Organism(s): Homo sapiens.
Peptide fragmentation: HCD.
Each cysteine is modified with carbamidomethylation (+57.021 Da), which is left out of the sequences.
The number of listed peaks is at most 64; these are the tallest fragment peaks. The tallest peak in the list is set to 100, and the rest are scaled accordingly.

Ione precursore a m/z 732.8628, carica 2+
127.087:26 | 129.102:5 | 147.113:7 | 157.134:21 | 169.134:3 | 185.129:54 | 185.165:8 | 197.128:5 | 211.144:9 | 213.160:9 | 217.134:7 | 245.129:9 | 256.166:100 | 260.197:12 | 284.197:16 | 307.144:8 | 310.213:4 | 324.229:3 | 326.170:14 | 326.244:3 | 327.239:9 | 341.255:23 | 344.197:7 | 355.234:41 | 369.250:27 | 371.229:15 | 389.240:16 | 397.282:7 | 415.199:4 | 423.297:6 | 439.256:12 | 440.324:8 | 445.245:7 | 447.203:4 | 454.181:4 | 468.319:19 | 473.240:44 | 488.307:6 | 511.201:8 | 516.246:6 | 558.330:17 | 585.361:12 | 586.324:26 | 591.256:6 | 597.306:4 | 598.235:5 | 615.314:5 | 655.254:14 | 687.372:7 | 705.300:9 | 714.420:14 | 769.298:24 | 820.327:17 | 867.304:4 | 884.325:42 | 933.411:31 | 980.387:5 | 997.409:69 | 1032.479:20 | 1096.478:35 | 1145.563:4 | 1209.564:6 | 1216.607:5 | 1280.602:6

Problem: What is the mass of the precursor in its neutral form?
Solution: The neutral mass is 1463.711 Da, from (m/z − 1.00728) × 2.

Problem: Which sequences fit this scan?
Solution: IAALVIDNGSGM(+15.99)CK (confidence 0.99)

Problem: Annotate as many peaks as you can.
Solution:
y1-H2O 129.102
y1 147.113
a2 157.134
b2 185.129
int LV-CO 185.165
int LV 213.160
b3 256.166
int ALV 284.197
y2 307.144
int LVI 326.244
a4 341.255
int AALV 355.234
b4 369.250
int ALVI 397.282
a5 440.324
y4-CH4SO 447.203
y3 454.181
b5 468.319
y4 511.201
y6-CH4SO 591.256
y5 598.235
y6 655.254
y7-CH4SO 705.300
y7 769.298
y8-CH4SO 820.327
y8-NH3 867.304
y8 884.325
y9-CH4SO 933.411
y9-NH3 980.387
y9 997.409
y10-CH4SO 1032.479
y10 1096.478
y11-CH4SO 1145.563
y11 1209.564
y12-CH4SO 1216.607
y12 1280.602

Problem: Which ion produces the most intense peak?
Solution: The m/z 256.166 peak is b3, meaning the first 3 residues (IAA), charge 1+.

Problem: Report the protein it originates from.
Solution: Actin, cytoplasmic 2 (ACTG1, P63261), residues 5 to 18.

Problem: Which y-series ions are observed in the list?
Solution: y1, y2, y3, y4, y5, y6, y7, y8, y9, y10, y11 and y12.